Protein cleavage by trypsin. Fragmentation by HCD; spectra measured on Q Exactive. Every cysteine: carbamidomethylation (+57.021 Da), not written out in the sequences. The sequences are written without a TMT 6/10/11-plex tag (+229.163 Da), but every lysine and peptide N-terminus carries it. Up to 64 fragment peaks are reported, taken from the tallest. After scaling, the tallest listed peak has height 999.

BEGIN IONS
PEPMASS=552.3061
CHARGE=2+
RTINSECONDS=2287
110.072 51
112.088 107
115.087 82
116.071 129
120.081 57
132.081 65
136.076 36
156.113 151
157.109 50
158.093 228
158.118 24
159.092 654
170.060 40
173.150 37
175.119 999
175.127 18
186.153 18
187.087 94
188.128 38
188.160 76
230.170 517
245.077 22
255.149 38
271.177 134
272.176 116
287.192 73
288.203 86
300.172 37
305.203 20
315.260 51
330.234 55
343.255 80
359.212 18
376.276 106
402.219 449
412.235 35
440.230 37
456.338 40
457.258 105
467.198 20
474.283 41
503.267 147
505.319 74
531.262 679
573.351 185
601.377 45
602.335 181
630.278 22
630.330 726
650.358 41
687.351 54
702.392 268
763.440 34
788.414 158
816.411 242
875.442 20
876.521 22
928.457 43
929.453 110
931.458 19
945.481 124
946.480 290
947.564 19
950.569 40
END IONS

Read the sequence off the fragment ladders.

At charge 2+, a precursor m/z of 552.3061 gives a neutral mass of 1102.598 Da.

y ions in order from the C-terminus, measured from water plus a proton (19.018):
y1 175.119: +156.101 = R
y2 288.203: +113.084 = L/I
y3 474.283: +186.080 = W
y4 573.351: +99.068 = V
y5 702.392: +129.041 = E
MH+ minus the last y ion: 401.21 = a gap, perhaps D + G, after taking off the terminal +229.16

b-ion ladder, read starting at the N-terminus, from a single proton (1.007):
b1 287.192: +286.185 = G with the terminal +229.16
b2 402.219: +115.027 = D
b3 531.262: +129.043 = E
b4 630.330: +99.068 = V
b5 816.411: +186.081 = W
Subtract the last b ion from the whole peptide (MH+, less water): 269.18 = a gap, perhaps L/I + R

The peptide comes out as GDEVWLR, calculated mass 1102.597 Da. The masses do not tell L from I, so that choice is not read from the ladders.

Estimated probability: 99%
Annotated peaks: y1 (175.119) | b4 (630.330) | b3 (531.262) | W immonium (159.092) | cleaved tag (230.170) | b2 (402.219) | y5 (702.392) | b5 (816.411) | y1-NH3 (158.093) | y4 (573.351) | a4 (602.335) | a5 (788.414) | a3 (503.267) | y2-NH3 (271.177) | internal WL-CO (272.176) | R-NH3 immonium (112.088) | y3-NH3 (457.258) | y2 (288.203) | b1 (287.192) | y1-H2O (157.109) | y3 (474.283) | internal WL (300.172) | internal DE (245.077)